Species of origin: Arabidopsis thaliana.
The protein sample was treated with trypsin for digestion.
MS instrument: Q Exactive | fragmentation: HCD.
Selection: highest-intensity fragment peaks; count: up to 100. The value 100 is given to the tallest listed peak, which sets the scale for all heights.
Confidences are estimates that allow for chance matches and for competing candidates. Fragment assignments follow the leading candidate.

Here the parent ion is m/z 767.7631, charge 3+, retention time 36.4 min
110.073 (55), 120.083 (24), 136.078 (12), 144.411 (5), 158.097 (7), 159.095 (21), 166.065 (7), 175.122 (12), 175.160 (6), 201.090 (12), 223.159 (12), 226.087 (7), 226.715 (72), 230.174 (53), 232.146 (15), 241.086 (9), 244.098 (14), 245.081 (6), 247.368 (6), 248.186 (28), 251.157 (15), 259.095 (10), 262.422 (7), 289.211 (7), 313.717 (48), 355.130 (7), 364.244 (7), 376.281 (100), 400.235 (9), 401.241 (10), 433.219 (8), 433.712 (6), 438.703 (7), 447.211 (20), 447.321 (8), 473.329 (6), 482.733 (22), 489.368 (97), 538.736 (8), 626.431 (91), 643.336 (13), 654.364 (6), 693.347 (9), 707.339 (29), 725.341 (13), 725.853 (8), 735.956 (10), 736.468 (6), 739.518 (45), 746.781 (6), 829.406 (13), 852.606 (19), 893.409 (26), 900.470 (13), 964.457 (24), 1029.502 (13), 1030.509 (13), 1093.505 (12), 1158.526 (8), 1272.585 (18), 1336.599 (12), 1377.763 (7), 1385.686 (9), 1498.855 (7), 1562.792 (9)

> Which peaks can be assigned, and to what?
376.281 [y1]; 489.368 [y2]; 626.431 [y3]; 110.073 [H immonium]; 230.174 [whole tag]; 313.717 [y3^2]; 739.518 [y4]; 707.339 [b4]; 893.409 [b5]; 964.457 [b6]; 159.095 [W immonium]; 852.606 [y5]; 1272.585 [b9-CH4SO]; 251.157 [int IH]; 244.098 [int EN]; 1030.509 [b7-CH4SO isotope]; 643.336 [b4-CH4SO]; 1029.502 [b7-CH4SO]; 900.470 [b6-CH4SO]; 223.159 [int IH-CO]; 201.090 [int AE]; 1336.599 [b9]; 1093.505 [b7]; 259.095 [int EE]; 1385.686 [b10-CH4SO]; 1562.792 [b11]; 241.086 [int EE-H2O]; 364.244 [int LIH]; 289.211 [a1]; 226.087 [int EN-H2O]

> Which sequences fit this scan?
(tmt)-SM(ox)ENWAEENLLIHLK(tmt)
Certainty: 99%

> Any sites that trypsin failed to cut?
None were missed.